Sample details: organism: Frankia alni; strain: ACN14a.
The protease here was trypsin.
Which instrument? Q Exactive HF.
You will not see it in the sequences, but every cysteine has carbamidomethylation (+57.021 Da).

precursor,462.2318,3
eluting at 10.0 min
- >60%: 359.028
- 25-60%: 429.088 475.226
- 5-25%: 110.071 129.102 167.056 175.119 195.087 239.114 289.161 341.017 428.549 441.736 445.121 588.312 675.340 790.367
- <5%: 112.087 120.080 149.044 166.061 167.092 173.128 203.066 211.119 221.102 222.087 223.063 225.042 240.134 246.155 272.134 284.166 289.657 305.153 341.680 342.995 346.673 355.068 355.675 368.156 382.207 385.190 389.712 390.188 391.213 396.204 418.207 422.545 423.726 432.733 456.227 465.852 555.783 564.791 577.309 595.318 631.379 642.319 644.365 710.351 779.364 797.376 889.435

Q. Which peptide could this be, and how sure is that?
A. THEKVDSLGENR, near certain, 99%

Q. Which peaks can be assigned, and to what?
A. 110.071 [H immonium]; 112.087 [R-NH3 immonium]; 175.119 [y1+]; 211.119 [a2+]; 221.102 [b2-H2O+]; 239.114 [b2+]; 272.134 [y2-NH3+]; 289.161 [y2+]; 346.673 [b6-H2O++]; 355.675 [b6++]; 368.156 [b3+]; 390.188 [b7-H2O++]; 418.207 [y3+]; 428.549 [y11+++]; 456.227 [precursor-H2O+++]; 475.226 [y4+]; 564.791 [y10-H2O++]; 577.309 [b5-H2O+]; 588.312 [y5+]; 595.318 [b5+]; 642.319 [y11++]; 675.340 [y6+]; 710.351 [b6+]; 779.364 [b7-H2O+]; 790.367 [y7+]; 797.376 [b7+]; 889.435 [y8+]